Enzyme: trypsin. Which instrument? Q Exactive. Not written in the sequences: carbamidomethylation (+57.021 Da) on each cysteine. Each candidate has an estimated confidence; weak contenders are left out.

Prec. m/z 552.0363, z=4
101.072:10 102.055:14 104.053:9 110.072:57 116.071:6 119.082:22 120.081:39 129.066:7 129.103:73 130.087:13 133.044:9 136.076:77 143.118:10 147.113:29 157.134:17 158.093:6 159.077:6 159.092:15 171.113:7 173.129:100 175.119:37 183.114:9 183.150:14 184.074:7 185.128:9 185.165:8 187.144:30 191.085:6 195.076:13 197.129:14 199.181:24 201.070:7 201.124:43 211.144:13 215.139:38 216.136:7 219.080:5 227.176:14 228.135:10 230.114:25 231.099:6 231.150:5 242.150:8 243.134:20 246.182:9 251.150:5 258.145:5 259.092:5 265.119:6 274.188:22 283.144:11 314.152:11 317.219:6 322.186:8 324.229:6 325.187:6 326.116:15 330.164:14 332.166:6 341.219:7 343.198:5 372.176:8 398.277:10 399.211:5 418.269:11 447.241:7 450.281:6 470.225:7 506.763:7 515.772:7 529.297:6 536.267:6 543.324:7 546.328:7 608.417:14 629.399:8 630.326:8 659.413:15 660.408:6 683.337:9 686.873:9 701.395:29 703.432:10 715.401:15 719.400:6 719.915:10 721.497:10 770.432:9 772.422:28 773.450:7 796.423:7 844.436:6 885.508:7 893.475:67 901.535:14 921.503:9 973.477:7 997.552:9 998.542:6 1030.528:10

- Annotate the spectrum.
  101.072 = imm Q, 102.055 = imm E, 110.072 = imm H, 120.081 = imm F, 136.076 = imm Y, 158.093 = y1-NH3, 175.119 = y1, 228.135 = int AGV, 230.114 = b2, 322.186 = int ALH, 325.187 = b3-H2O, 341.219 = int GVAL, 343.198 = b3, 372.176 = int LEE, 399.211 = y3, 447.241 = y7 2+, 506.763 = y8-H2O 2+, 515.772 = y8 2+, 536.267 = y4, 683.337 = y5, 796.423 = y6, 893.475 = y7, 1030.528 = y8

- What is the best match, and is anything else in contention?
    TQLEEYAGVALHPLFHSHR (confidence 99%)

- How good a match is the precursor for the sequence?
  Calculation gives m/z 552.0354, hence an error of +1.5 ppm.